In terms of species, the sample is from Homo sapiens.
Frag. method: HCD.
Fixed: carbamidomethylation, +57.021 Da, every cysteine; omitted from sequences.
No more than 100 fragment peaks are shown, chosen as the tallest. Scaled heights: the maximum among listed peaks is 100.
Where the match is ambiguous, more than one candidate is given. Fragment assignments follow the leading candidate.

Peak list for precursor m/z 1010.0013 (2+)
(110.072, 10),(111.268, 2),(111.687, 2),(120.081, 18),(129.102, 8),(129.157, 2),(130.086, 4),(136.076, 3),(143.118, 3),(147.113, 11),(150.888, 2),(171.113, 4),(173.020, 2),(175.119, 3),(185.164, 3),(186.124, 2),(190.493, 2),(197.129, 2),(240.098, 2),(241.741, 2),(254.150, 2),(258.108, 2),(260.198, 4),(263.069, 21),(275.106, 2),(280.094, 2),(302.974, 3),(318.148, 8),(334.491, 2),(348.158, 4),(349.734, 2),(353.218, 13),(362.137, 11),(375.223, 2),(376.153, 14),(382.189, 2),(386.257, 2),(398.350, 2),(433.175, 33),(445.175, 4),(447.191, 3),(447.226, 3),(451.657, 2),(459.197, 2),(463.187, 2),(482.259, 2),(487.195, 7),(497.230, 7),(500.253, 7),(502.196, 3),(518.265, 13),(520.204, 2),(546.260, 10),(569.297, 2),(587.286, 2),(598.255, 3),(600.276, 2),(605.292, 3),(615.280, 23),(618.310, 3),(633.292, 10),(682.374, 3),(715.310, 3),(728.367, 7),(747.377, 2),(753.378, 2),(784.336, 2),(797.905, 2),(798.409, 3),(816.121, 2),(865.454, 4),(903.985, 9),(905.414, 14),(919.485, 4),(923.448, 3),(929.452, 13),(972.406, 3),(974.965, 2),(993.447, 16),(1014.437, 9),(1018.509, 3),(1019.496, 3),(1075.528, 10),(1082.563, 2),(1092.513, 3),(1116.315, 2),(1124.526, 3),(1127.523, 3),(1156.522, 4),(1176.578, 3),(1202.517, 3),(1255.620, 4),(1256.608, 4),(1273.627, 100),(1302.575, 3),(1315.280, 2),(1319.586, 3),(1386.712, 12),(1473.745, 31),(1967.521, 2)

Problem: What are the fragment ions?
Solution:
147.11,y1+
260.20,y2+
375.22,y3+
905.41,y8+
1018.51,y9+
1075.53,y10+
1176.58,y11+
1273.63,y12+
1473.75,y14+
171.11,b2+
318.15,b3+
433.18,b4+
546.26,b5+
633.29,b6+
129.10,y1-H2O+
130.09,y1-NH3+
1255.62,y12-H2O+
1256.61,y12-NH3+
254.15,b3-CH4SO+
482.26,b5-CH4SO+
569.30,b6-CH4SO+
615.28,b6-H2O+
682.37,b7-CH4SO+
728.37,b7-H2O+
143.12,a2+
518.27,a5+
263.07,int(M[Oxidation]D)
362.14,int(VM[Oxidation]D)
376.15,int(M[Oxidation]DI)
463.19,int(M[Oxidation]DIS)

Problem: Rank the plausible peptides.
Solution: AVM[Oxidation]DISLPTGISANEEDLK
How sure: 99%

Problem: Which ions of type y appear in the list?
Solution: y1, y2, y3, y8, y9, y10, y11, y12 and y14.

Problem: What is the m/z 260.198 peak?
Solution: m/z 260.198 is labelled y2+, which refers to the last 2 residues (LK), charge 1+.

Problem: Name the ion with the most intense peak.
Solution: That peak, m/z 1273.627, is y12+: the last 12 residues (PTGISANEEDLK), charge 1+.

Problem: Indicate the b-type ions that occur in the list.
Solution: b2, b3, b4, b5 and b6.